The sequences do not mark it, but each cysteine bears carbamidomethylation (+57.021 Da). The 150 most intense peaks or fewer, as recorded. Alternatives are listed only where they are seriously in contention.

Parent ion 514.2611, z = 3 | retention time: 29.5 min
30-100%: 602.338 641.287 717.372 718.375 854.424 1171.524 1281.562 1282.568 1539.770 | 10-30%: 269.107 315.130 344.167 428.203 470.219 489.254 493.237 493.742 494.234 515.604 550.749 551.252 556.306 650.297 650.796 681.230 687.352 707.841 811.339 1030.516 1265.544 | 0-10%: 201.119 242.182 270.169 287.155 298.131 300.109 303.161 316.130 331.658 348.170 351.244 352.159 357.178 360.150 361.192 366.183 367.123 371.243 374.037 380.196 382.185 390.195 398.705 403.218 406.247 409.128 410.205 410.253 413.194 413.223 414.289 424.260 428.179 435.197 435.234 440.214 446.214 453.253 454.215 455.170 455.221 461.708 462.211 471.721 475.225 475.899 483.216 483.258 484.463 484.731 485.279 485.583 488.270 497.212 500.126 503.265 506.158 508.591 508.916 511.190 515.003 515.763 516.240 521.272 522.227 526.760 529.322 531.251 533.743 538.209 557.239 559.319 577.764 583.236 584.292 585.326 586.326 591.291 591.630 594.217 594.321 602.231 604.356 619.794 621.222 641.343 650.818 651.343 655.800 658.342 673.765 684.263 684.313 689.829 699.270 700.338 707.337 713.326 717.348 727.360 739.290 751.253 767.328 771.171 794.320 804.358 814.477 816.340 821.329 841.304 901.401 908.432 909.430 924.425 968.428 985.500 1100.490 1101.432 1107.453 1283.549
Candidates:
1) KLQADMHDIQWR (confident)
Mass error: -0.1 ppm
Cleavages seen: 9 of 11
From protein: NTF2 superfamily protein (CCNA_03898, A0A0H3ICS7)
Residues: 55-66
Organism: Caulobacter vibrioides
Order not shown by the fragments: K1-L2, W11-R12
Labelled peaks: 242.182 [b2+], 269.107 [int MH], 315.130 [int QAD], 344.167 [y2-NH3+], 357.178 [int DIQ], 361.192 [y2+], 455.170 [int ADMH], 461.708 [b8-NH3++], 470.219 [b8++], 489.254 [y3+], 493.237 [y7++], 493.742 [y7++ M+1], 494.234 [int HDIQ], 497.212 [int MHDI], 526.760 [b9++], 550.749 [y8++], 556.306 [b5+], 602.338 [y4+], 641.287 [y10-H2O++], 650.297 [y10++], 650.796 [y10++ M+1], 687.352 [b6+], 700.338 [y5-NH3+], 717.372 [y5+], 718.375 [y5+ M+1], 854.424 [y6+], 968.428 [y7-NH3+], 1100.490 [y8+], 1171.524 [y9+], 1281.562 [y10-H2O+], 1282.568 [y10-NH3+]

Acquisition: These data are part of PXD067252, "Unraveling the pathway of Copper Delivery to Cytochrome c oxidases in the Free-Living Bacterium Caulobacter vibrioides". The sample comes from Caulobacter vibrioides NA1000. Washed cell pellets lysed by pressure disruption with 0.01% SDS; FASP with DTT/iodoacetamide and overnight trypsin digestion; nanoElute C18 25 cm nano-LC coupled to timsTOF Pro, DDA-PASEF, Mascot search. Conditions of this sample: strain: NA1000; material: whole cells. Protease for the digest: trypsin. Spectra were acquired on timsTOF Pro.